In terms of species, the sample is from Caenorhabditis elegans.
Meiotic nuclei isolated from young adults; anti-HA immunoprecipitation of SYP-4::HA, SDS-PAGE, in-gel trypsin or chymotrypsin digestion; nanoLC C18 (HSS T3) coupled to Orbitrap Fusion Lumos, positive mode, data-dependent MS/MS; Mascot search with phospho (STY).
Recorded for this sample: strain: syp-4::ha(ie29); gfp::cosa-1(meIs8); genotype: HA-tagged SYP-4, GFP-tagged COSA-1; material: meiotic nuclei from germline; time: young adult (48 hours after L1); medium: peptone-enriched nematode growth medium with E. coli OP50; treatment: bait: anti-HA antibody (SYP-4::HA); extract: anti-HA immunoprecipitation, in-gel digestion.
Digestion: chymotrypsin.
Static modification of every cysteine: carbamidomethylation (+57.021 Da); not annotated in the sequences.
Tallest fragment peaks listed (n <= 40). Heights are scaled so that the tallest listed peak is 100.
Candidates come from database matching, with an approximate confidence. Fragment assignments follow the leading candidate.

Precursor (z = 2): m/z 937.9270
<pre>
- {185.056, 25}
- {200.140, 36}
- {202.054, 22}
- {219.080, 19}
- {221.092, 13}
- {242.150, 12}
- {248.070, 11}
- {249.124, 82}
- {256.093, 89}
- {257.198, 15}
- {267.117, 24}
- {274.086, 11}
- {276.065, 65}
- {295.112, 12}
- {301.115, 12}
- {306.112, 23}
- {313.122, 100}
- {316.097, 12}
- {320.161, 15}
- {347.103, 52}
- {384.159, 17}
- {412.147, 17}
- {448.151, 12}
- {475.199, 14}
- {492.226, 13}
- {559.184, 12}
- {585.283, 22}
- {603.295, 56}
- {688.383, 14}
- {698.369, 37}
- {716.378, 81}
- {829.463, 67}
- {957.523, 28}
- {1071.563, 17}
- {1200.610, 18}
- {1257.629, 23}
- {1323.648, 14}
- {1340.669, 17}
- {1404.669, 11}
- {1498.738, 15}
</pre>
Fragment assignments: 313.122 y2, 384.159 y3, 276.065 b2, 347.103 b3, 475.199 b4, 603.295 b5, 716.378 b6, 829.463 b7, 957.523 b8, 1071.563 b9, 1200.610 b10, 1257.629 b11, 1404.669 b12, 249.124 y2-CH4SO, 295.112 y2-H2O, 320.161 y3-CH4SO, 585.283 b5-H2O, 698.369 b6-H2O, 1340.669 b12-CH4SO, 1498.738 b14-CH4SO, 248.070 a2, 688.383 a6, 200.140 int AK, 219.080 int AM[+15.9949], 242.150 int IQ, 257.198 int KK, 301.115 int NEG, 306.112 int M[+15.9949]SA, 448.151 int NEGM[+15.9949]
Possible identities: {"DCAKKIIQNEGM[+15.9949]SAM[+15.9949]F": "99%"}
Modifications: oxidation on M12 and oxidation on M15
Monoisotopic mass: 1873.8372 Da
Share of listed intensity explained: 78%
Backbone bonds with an ion: 13 of 15
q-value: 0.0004
Organism: Caenorhabditis elegans
Neutral mass: 1873.839 Da